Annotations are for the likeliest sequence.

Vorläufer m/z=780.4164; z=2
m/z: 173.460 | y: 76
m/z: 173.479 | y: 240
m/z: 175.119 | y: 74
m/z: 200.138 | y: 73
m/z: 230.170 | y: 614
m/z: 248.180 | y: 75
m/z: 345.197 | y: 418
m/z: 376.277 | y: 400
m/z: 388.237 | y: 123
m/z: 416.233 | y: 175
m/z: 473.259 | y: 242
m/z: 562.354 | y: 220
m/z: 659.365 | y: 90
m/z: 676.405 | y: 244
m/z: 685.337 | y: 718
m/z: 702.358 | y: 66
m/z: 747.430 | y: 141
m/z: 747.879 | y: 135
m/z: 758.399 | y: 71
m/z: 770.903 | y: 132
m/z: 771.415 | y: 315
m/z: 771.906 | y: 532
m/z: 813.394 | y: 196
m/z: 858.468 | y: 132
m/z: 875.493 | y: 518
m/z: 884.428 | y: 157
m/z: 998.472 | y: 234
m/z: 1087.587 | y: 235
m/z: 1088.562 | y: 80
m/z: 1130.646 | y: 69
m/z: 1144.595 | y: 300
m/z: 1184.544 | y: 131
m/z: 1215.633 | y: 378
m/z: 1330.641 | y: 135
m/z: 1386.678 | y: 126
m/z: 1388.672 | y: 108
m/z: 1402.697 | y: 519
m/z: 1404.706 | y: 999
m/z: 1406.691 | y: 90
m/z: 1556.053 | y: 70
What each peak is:
m/z 376.28: y1
m/z 562.35: y2
m/z 676.41: y3
m/z 747.43: y4
m/z 875.49: y5
m/z 1087.59: y7
m/z 1144.60: y8
m/z 1215.63: y9
m/z 345.20: b1
m/z 416.23: b2
m/z 473.26: b3
m/z 685.34: b5
m/z 813.39: b6
m/z 884.43: b7
m/z 998.47: b8
m/z 1184.54: b9
m/z 659.37: y3-NH3
m/z 858.47: y5-NH3
m/z 388.24: a2
m/z 771.42: prec-H2O^2+
m/z 771.91: prec-NH3^2+
m/z 230.17: cleaved tag
Suggested sequence: (tmt)-DAGPDQANWK(tmt) [99%]
Modified residues: a TMT 6/10/11-plex tag on the N-terminus and a TMT 6/10/11-plex tag on K10
Molecular formula: C63[13C]8H108N16[15N]2O21
Intensity explained: 67%
Backbone bonds with an ion: 8 of 9
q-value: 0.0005
Protein match: Calpain catalytic domain-containing protein (CHLRE_17g728300v5, A0A2K3CQR8)
Residues: 211-220
Species: Chlamydomonas reinhardtii
Order not shown by the fragments: P4-D5

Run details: The origin of the sample is Chlamydomonas reinhardtii. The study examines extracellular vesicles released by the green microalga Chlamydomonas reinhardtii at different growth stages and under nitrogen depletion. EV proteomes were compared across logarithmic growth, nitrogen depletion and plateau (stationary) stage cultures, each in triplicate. Sample conditions: material: extracellular vesicles from culture medium. Protease: trypsin. The instrument was Orbitrap Fusion, and the fragmentation method was HCD.